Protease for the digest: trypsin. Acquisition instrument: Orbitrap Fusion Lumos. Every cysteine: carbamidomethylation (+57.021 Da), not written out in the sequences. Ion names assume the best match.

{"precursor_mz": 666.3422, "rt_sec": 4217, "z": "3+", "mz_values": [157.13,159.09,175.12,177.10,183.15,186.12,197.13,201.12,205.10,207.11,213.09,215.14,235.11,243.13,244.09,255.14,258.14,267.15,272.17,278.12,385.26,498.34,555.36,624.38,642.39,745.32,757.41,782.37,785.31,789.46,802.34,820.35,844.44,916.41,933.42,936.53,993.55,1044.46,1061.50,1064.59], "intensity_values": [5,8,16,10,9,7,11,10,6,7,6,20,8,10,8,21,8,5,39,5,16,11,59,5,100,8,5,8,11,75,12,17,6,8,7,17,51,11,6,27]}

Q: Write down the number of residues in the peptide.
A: It has 18 residues.

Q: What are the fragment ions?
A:
175.12	y1
272.17	y2
385.26	y3
498.34	y4
555.36	y5
642.39	y6
789.46	y7
936.53	y8
993.55	y9
1064.59	y10
243.13	b2
820.35	b7
933.42	b8
1061.50	b10
255.14	y2-NH3
624.38	y6-H2O
745.32	b6-H2O
802.34	b7-H2O
916.41	b8-NH3
1044.46	b10-NH3
215.14	a2
177.10	int(GF-CO)
205.10	int(GF)
207.11	int(FS-CO)
235.11	int(FS)
244.09	int(NE)
258.14	int(SGI)
278.12	int(YN)

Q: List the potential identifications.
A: EIYNNEGLAGFFSGIIPR, near certain, 99%

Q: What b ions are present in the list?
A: b2, b7, b8 and b10.

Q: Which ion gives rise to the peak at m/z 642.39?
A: m/z 642.39: y6, the last 6 residues (SGIIPR), charge 1+.

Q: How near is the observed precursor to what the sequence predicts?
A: Theoretical m/z = 666.3424, thus error = -0.3 ppm.